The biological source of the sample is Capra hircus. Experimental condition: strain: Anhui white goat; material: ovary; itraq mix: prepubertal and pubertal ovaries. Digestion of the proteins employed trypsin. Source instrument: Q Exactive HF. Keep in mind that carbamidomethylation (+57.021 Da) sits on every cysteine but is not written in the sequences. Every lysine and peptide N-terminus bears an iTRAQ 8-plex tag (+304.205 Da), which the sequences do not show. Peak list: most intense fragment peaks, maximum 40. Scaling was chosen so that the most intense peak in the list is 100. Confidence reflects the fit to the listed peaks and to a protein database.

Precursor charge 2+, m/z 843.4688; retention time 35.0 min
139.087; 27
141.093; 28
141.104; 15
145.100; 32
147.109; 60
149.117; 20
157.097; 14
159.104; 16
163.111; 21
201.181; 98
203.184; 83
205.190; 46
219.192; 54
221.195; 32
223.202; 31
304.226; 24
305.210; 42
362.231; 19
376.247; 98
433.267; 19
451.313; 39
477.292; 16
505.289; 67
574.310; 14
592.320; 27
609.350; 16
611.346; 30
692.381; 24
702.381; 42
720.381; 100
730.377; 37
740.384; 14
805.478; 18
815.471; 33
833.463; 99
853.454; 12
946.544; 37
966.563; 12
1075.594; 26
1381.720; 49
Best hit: AESQLLECK
Confidence in the match: 99%
Error: -2.9 ppm; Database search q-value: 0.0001; Residues whose order the peaks leave open: none
Fragment annotation:
- 305.21: whole tag
- 376.25: b1
- 451.31: y1
- 477.29: a2
- 505.29: b2
- 574.31: b3-H2O
- 592.32: b3
- 611.35: y2
- 692.38: a4
- 720.38: b4
- 740.38: y3
- 833.46: b5
- 946.54: b6
- 966.56: y5
- 1075.59: b7